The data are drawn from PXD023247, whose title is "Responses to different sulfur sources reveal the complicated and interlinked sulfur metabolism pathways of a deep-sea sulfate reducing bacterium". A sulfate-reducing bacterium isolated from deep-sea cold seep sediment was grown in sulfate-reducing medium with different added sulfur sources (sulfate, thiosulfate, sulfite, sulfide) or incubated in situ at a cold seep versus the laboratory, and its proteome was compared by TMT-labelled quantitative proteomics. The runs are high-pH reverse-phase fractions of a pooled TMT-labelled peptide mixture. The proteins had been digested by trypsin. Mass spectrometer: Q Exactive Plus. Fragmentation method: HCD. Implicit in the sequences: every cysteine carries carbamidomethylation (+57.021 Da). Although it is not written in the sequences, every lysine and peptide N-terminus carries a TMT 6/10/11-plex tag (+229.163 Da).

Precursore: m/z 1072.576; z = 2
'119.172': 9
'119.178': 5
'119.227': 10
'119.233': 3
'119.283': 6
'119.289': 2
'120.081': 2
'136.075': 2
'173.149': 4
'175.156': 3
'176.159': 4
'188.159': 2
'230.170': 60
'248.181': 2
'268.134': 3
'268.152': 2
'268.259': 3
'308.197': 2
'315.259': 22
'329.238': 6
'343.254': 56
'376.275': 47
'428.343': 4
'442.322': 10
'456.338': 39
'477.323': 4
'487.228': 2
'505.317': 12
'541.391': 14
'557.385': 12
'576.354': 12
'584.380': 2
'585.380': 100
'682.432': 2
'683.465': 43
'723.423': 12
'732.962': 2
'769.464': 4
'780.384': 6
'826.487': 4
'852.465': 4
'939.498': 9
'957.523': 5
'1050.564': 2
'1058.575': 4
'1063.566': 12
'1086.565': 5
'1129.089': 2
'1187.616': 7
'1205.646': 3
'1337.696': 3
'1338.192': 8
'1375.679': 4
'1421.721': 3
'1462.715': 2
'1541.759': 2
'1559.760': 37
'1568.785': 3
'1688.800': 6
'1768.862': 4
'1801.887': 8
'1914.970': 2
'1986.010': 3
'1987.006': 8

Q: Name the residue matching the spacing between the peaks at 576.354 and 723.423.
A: Subtraction gives 147.069, which matches the residue mass of phenylalanine (F) (147.068).

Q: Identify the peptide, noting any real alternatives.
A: ILEPSGMTFSEFAEK
ID confidence: high

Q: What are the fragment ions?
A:
m/z 376.275: y1
m/z 505.317: y2
m/z 576.354: y3
m/z 723.423: y4
m/z 852.465: y5
m/z 939.498: y6
m/z 1086.565: y7
m/z 1187.616: y8
m/z 1375.679: y10
m/z 1462.715: y11
m/z 1559.760: y12
m/z 780.384: y12 2+
m/z 1688.800: y13
m/z 1801.887: y14
m/z 343.254: b1
m/z 456.338: b2
m/z 585.380: b3
m/z 682.432: b4
m/z 769.464: b5
m/z 826.487: b6
m/z 957.523: b7
m/z 1058.575: b8
m/z 1205.646: b9
m/z 1421.721: b11
m/z 1568.785: b12
m/z 1768.862: b14
m/z 1541.759: y12-H2O
m/z 315.259: a1
m/z 428.343: a2
m/z 557.385: a3
m/z 1063.566: precursor-H2O 2+
m/z 120.081: F immonium
m/z 230.170: intact tag

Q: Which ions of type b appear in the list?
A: b1, b2, b3, b4, b5, b6, b7, b8, b9, b11, b12 and b14.